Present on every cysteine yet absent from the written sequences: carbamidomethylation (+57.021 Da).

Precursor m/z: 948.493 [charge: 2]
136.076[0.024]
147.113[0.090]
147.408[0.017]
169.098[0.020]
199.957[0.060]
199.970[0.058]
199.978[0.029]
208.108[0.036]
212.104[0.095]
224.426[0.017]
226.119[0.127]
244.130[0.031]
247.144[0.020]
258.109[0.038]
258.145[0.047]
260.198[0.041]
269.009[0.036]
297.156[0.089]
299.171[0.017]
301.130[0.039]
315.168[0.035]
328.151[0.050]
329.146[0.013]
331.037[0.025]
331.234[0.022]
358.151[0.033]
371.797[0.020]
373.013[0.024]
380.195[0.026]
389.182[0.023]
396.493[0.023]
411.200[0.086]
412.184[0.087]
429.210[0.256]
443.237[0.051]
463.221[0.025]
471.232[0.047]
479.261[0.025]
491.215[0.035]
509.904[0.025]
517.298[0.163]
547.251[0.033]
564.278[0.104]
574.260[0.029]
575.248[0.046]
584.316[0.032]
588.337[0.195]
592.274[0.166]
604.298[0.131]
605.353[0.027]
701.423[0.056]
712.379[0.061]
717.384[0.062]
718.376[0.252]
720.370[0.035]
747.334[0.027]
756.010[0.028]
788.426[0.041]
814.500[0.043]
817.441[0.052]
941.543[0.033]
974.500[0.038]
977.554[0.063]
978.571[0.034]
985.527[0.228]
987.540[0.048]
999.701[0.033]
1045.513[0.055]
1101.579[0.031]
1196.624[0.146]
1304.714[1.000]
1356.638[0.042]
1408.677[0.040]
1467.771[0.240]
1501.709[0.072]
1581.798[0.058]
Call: ADKNYPTEYLIAGEAIK, high
Formula: C86H134N20O28 | Explained intensity: 57% | Cleavages seen: 10 of 16 | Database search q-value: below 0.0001
What each peak is: 1304.714 = y12 | 429.210 = b4 | 1467.771 = y13 | 588.337 = y6 | 592.274 = b5 | 517.298 = y5 | 604.298 = PTEYL internal | 564.278 = a5 | 147.113 = y1 | 297.156 = b3-H2O | 412.184 = b4-NH3 | 411.200 = b4-H2O | 717.384 = PTEYLI internal | 1581.798 = y14 | 701.423 = y7 | 328.151 = PTE internal | 575.248 = b5-NH3 | 814.500 = y8 | 260.198 = y2 | 258.109 = AGE internal | 491.215 = YPTE internal | 315.168 = b3 | 244.130 = DK internal | 574.260 = b5-H2O | 136.076 = imm Y | 331.234 = y3 | 329.146 = AGEA internal

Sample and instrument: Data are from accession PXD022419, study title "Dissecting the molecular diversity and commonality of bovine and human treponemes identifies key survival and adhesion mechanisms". The sample: organism: Treponema phagedenis; material: cell pellet. Cleavage enzyme: trypsin. The data come from Q Exactive.